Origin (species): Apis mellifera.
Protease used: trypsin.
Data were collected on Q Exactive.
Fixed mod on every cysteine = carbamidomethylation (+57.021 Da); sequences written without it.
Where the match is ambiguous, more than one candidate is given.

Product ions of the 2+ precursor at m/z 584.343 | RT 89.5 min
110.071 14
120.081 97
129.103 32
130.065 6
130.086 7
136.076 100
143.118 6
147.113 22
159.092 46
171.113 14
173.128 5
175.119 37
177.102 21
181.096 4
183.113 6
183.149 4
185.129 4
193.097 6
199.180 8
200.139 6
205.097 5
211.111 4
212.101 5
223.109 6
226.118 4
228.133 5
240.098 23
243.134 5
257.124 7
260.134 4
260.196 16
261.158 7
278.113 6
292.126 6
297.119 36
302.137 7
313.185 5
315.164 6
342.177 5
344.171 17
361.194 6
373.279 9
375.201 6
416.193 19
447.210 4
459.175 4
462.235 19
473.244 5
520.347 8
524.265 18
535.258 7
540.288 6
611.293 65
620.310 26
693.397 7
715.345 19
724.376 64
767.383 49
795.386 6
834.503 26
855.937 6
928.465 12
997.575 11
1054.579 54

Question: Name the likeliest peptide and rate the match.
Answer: IGYSNLFIIK
Match confidence: very high, 99%

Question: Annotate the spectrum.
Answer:
ion	m/z
immonium F	120.08
y1-H2O	129.10
y1-NH3	130.09
immonium Y	136.08
a2	143.12
y1	147.11
b2	171.11
y2	260.20
internal SNL	315.16
y3	373.28
internal NLF	375.20
internal SNLF	462.24
y4	520.35
b5	535.26
y7	834.50
y8	997.58
y9	1054.58

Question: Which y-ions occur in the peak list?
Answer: y1, y2, y3, y4, y7, y8 and y9.

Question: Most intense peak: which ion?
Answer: mz=136.076; ion=immonium Y; description=the immonium ion of tyrosine

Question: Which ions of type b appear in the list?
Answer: b2 and b5.